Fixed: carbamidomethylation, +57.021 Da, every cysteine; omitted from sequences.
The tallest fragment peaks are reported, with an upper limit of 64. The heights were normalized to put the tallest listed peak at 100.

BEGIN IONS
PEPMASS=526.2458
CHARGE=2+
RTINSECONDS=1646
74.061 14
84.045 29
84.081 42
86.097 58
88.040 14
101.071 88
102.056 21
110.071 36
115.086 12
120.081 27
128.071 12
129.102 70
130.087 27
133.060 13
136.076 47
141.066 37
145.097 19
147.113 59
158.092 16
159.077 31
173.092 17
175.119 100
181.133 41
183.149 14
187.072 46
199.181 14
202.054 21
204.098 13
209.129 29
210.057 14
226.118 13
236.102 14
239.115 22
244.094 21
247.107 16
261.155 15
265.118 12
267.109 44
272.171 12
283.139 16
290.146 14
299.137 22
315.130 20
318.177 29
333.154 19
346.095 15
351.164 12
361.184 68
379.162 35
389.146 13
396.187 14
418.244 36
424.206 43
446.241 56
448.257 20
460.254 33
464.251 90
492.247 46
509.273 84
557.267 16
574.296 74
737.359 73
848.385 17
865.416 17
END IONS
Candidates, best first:
* ADQYNVADR	99%
Molecular formula: C43H66N14O17 | Error: +3.8 ppm | Bond coverage: 7 of 8 | Source protein: Ig-like domain-containing protein (zig-11, Q9BPN5) | Order taken from the database: A1-D2
Peak assignments:
y1 175.12
y2 290.15
y3 361.18
y4 460.25
y5 574.30
y6 737.36
y7 865.42
b2 187.07
b3 315.13
y1-NH3 158.09
y5-NH3 557.27
y7-NH3 848.39
y7-H2O(2+) 424.21
a2 159.08
imm Q-NH3 84.05
imm D 88.04
imm Q 101.07
imm Y 136.08

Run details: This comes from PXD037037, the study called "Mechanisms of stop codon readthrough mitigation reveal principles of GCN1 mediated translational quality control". The study covers Caenorhabditis elegans and Homo sapiens. Proteins were cut into peptides with trypsin. Instrument: Q Exactive HF; fragmentation: HCD.